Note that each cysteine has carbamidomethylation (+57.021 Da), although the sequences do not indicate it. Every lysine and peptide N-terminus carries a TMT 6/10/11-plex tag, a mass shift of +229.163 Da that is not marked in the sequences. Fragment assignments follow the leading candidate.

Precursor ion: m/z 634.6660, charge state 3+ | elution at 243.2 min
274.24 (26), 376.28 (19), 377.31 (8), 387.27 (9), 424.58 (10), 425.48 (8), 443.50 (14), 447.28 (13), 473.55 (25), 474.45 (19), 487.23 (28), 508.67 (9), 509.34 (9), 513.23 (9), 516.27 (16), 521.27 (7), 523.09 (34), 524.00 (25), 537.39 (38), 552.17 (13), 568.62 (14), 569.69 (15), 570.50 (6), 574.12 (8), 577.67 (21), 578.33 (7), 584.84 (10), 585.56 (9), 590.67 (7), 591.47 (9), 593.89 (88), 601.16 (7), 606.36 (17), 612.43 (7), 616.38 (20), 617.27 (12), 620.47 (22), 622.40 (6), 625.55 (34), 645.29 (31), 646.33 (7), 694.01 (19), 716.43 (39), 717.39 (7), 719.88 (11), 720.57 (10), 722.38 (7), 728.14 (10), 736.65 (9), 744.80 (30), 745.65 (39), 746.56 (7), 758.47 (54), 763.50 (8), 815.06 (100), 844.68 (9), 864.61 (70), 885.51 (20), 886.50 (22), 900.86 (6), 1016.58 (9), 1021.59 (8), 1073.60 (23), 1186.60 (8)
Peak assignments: 274.24 [y2]; 387.27 [y3]; 509.34 [y9 2+]; 516.27 [y4]; 537.39 [b7 2+]; 584.84 [b8-H2O 2+]; 590.67 [y10 2+]; 593.89 [b8 2+]; 620.47 [b9-H2O 2+]; 645.29 [y5]; 646.33 [y5 isotope]; 694.01 [b10 2+]; 716.43 [y6]; 717.39 [y6 isotope]; 722.38 [b4]; 758.47 [b11 2+]; 815.06 [b12 2+]; 864.61 [b13 2+]; 885.51 [b5]; 886.50 [y8]; 1016.58 [b6]; 1073.60 [b7]; 1186.60 [b8]
Assignment: SLEYYMGLAEELVR - firm
Modified residues: only the fixed ones | Elemental formula: C83[13C]4H137N18[15N]O26S | Calculated mass: 1900.9807 Da | Bond coverage: 10 of 13 | Protein match: Pyruvate carboxylase, mitochondrial (Pc, P52873) | Measured neutral mass: 1900.976 Da | Cleavage: one end was not made by the enzyme | Stretches of unproven order: S1-Y4

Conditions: The sample is from Rattus norvegicus. Sample conditions: strain: Han Wistar (RjHan:WI); time: 12 weeks on diet; diet: CDAA and CSAA animals mixed in one TMT plex. Proteolysis: trypsin. The instrument was Orbitrap Fusion Lumos, and the fragmentation method was CID. MS2 resolution: low (0.5 m/z tolerance).